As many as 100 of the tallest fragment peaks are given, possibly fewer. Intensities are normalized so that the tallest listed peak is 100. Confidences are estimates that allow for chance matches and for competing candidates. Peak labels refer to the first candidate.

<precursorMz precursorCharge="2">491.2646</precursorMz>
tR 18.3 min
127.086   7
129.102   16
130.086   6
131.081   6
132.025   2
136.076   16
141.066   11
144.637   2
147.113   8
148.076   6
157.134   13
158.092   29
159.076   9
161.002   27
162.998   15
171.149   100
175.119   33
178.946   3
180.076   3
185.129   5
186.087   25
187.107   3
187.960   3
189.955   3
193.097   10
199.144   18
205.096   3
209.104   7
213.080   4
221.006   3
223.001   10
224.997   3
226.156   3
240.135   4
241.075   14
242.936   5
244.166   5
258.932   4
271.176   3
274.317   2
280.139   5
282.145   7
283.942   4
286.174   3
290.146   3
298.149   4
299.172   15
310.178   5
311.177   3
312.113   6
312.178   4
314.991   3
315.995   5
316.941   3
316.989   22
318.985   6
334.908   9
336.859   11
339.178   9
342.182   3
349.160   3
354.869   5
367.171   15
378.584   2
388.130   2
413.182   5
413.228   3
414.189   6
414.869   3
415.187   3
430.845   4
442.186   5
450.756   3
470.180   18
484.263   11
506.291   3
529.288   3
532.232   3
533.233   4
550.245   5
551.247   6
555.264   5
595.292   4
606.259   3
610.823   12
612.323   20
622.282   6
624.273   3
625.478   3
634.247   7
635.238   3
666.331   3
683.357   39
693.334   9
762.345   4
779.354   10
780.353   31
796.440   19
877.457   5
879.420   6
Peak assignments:
ion	m/z
y1+ +R	175.119
y2+ +H	312.178
y3+ +T	413.228
y4+ +A	484.263
y5+ +Q	612.323
y6+ +A	683.357
y6++	342.182
y7+ +L	796.440
b2+ +NA	186.087
b3+ +L	299.172
y5-NH3+	595.292
y5-NH3++	298.149
y6-NH3+	666.331
b3-NH3+	282.145
a2+	158.092
a3+	271.176
Assignment: NALAQATHR
Confidence: 99%
Competing matches: none in contention
Mods: none | Formula: C40H68N16O13 | Mass error: -0.5 ppm | Bonds covered: 7 of 8 | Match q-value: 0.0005 | From protein: asparagine--tRNA ligase (PTSG_08758, F2UKL7) | Protein positions: 202-210 | Neutral mass: 980.515 Da | Order not fixed by the main ion series: N1-A2

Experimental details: Digestion enzyme: trypsin.